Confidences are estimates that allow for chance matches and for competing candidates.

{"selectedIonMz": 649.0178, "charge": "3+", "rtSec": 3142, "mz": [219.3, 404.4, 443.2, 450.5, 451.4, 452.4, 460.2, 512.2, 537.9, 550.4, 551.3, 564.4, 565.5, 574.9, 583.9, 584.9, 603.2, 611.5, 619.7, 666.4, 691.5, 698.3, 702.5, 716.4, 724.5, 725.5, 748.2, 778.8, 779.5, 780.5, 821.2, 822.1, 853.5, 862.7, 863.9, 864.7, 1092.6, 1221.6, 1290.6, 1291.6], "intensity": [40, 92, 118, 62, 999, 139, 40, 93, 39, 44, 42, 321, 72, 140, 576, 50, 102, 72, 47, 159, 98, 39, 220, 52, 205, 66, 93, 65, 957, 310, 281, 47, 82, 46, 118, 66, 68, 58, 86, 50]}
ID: (itraq8)-VFDIPSEEC(cam)IK(itraq8)
Confidence in the match: highly likely
Modified residues: an iTRAQ 8-plex tag on the N-terminus, carbamidomethylation on C9 and an iTRAQ 8-plex tag on K11; Elemental formula: C73[13C]14H141N19[15N]2O26S; Theoretical neutral mass: 1944.0488 Da; Mass error: -8.8 ppm; Precursor neutral mass: 1944.032 Da; Order not shown by the fragments: F2-D3, P5-E7
Fragment annotation: 404.4 b1; 451.4 y1; 452.4 y1 isotope; 537.9 b7-H2O++; 564.4 y2; 565.5 y2 isotope; 574.9 y7-H2O++; 583.9 y7++; 611.5 b8++; 666.4 b3; 691.5 b9++; 724.5 y3; 725.5 y3 isotope; 748.2 b10++; 779.5 b4; 780.5 b4 isotope; 853.5 y4; 1092.6 b7; 1221.6 b8

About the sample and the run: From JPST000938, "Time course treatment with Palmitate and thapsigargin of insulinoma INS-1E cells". Organism(s): Rattus rattus. Sample conditions: material: INS-1E insulinoma cells; strain: INS-1E. Digestion: trypsin. Fragmentation was carried out by CID, with LTQ Orbitrap Velos as the instrument. Fragment m/z values are accurate only to about 0.5.